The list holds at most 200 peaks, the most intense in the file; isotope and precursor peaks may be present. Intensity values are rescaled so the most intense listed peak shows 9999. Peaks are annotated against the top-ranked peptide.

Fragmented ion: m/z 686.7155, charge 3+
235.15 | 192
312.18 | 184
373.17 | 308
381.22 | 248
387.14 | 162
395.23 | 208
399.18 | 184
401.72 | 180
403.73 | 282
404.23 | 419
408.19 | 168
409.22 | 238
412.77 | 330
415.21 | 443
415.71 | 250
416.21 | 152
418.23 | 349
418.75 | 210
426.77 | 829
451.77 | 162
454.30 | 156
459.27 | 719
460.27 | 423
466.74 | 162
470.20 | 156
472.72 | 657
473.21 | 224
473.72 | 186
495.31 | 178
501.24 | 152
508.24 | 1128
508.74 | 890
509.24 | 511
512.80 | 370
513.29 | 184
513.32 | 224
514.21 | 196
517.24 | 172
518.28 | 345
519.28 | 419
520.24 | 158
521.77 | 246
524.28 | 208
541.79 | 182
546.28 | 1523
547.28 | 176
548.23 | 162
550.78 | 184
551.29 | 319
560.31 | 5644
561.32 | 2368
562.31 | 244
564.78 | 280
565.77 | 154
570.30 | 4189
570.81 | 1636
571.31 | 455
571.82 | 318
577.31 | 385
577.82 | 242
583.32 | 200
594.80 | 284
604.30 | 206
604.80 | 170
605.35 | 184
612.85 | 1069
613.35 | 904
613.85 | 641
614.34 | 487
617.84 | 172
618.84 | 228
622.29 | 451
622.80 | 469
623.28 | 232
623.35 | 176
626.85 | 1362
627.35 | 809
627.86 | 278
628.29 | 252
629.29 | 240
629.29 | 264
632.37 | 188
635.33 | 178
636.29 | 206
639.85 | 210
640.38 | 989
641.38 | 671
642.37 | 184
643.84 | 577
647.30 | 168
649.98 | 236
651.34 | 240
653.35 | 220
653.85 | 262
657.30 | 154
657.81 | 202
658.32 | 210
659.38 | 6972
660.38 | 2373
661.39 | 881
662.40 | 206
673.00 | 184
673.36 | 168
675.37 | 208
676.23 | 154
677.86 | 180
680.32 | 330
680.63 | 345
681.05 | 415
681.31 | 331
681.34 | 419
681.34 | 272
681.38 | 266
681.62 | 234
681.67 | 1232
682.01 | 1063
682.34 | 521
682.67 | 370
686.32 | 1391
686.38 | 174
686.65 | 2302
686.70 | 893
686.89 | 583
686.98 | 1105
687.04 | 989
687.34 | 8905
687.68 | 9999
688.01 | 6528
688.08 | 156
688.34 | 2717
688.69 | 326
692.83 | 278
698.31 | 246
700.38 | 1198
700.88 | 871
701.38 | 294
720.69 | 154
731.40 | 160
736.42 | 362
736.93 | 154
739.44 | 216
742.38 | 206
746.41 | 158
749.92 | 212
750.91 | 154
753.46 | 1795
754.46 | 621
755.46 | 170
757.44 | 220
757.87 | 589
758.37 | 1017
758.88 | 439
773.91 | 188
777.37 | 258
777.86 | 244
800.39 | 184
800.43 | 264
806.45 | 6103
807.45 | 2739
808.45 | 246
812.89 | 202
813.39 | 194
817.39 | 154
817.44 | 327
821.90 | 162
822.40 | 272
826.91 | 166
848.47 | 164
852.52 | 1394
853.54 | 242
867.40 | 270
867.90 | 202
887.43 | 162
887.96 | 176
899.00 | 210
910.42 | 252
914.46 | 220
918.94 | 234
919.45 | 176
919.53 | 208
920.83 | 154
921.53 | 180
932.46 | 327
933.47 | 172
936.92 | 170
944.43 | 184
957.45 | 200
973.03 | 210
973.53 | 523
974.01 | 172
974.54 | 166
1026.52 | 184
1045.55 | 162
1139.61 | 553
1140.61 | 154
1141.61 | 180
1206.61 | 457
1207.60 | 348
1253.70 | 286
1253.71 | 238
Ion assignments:
312.18 → b6-NH3++
395.23 → b4-H2O
403.73 → y7++
426.77 → b8++
459.27 → y4
460.27 → y4 isotope
512.80 → b10++
560.31 → y5
561.32 → y5 isotope
570.30 → b11++
570.81 → b11++ isotope
571.31 → b11++ 2nd isotope
594.80 → y11-H2O++
617.84 → b12-H2O++
623.35 → b6-NH3
626.85 → b12++
627.35 → b12++ isotope
640.38 → b6
641.38 → b6 isotope
653.35 → y12++
653.85 → y12++ isotope
659.38 → y6
660.38 → y6 isotope
661.39 → y6 2nd isotope
662.40 → y6 3rd isotope
681.05 → precursor-NH3+++
700.38 → b13++
700.88 → b13++ isotope
701.38 → b13++ 2nd isotope
736.42 → b7-NH3
749.92 → b14++
753.46 → b7
754.46 → b7 isotope
755.46 → b7 2nd isotope
773.91 → y14++
800.43 → b15++
806.45 → y7
807.45 → y7 isotope
808.45 → y7 2nd isotope
852.52 → b8
919.53 → y8
973.03 → y18++
1139.61 → b11
1140.61 → b11 isotope
1141.61 → b11 2nd isotope
1206.61 → y11
Best hit: IGNKVQLVGDDLFVTNVAR 0.99
Modifications: none
Calculated monoisotopic mass: 2057.1269 Da
Precursor error: -1.1 ppm
Bond coverage: 11 of 18
Measured neutral mass: 2057.125 Da
Order not shown by the fragments: G2-V5, G9-D10, N16-R19

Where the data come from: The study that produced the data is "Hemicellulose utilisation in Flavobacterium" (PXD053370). Taxon: Flavobacterium sp. F52. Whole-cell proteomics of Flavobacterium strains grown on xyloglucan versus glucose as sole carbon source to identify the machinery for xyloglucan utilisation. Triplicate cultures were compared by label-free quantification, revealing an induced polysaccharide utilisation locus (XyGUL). Sample conditions: strain: DSM2064 (UW101); material: whole cells; medium: minimal A medium with glucose. The peptides come from proteins digested with trypsin. Run on Orbitrap Fusion.